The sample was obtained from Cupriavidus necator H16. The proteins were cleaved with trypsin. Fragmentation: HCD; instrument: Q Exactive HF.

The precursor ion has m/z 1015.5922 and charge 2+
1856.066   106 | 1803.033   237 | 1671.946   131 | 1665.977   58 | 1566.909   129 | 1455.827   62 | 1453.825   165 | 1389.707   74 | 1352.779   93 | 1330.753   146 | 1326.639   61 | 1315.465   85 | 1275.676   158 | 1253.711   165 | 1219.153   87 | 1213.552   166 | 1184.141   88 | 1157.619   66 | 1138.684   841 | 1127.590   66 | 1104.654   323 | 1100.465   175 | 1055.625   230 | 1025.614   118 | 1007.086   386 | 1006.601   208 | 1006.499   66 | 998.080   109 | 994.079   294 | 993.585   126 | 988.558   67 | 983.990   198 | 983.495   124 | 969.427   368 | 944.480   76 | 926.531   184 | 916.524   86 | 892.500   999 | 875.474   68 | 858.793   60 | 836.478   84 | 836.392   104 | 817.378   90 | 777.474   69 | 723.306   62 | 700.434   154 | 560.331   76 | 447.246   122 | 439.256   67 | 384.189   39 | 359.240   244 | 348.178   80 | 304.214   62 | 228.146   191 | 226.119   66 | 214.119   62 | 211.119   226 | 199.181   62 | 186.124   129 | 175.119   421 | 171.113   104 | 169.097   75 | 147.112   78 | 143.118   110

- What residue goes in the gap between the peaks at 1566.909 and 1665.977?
  That is a gap of 99.068, so it matches valine (V) (residue mass 99.068).

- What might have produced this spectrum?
  ARHVLTVDIVPELVELAR 0.99

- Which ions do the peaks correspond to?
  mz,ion
175.12,y1
211.12,b2-NH3
228.15,b2
348.18,b3-NH3
359.24,y3
439.26,internal IVPE
447.25,b4-NH3
560.33,b5-NH3
700.43,y6
777.47,b7
836.48,b15^2
875.47,b8-NH3
892.50,b8
926.53,y8
988.56,b9-NH3
1007.09,precursor-NH3^2
1104.65,b10
1138.68,y10
1253.71,y11
1330.75,b12
1352.78,y12
1453.83,y13
1566.91,y14
1665.98,y15
1671.95,b15
1803.03,y16
1856.07,b17

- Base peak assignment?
  The signal at m/z 892.500 corresponds to b8, namely the first 8 residues (ARHVLTVD), charge 1+.